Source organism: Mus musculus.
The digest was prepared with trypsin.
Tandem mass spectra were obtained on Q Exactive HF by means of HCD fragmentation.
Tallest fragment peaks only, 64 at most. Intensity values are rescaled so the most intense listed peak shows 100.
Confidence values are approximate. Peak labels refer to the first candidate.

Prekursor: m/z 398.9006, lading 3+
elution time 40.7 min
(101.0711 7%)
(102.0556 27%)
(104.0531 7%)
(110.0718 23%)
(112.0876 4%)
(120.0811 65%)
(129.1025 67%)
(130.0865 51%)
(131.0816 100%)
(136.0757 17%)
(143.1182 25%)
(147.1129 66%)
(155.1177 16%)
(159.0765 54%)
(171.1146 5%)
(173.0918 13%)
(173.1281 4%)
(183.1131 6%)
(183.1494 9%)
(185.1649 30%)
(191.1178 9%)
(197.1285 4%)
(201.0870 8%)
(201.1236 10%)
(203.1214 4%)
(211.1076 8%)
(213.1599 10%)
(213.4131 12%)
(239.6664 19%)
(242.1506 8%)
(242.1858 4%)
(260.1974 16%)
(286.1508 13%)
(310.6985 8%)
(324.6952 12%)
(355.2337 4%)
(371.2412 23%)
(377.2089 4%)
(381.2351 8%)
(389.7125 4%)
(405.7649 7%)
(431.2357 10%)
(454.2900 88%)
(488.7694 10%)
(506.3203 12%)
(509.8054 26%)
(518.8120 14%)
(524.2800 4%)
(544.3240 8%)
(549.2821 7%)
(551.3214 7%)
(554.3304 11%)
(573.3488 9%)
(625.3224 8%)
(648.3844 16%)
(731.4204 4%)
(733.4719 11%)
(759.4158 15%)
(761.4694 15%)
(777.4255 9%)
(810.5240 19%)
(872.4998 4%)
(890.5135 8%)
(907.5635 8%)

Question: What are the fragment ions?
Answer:
m/z 131.0816: a2
m/z 454.2900: y8++
m/z 129.1025: y1-H2O
m/z 147.1129: y1
m/z 159.0765: b2
m/z 130.0865: y1-NH3
m/z 102.0556: Imm-E
m/z 509.8054: y9-H2O++
m/z 810.5240: y7
m/z 648.3844: internal PPRSPL
m/z 260.1974: y2
m/z 518.8120: y9++
m/z 173.0918: internal AE-CO
m/z 554.3304: y10++
m/z 201.0870: internal AE
m/z 405.7649: y7++
m/z 112.0876: Imm-R-NH3
m/z 242.1858: y2-H2O

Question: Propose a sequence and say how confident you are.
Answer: SAEPPRSPLLK
Chance of being right: 99%

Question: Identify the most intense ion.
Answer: m/z 131.0816 is a2: the first 2 residues (SA), charge 1+, minus CO.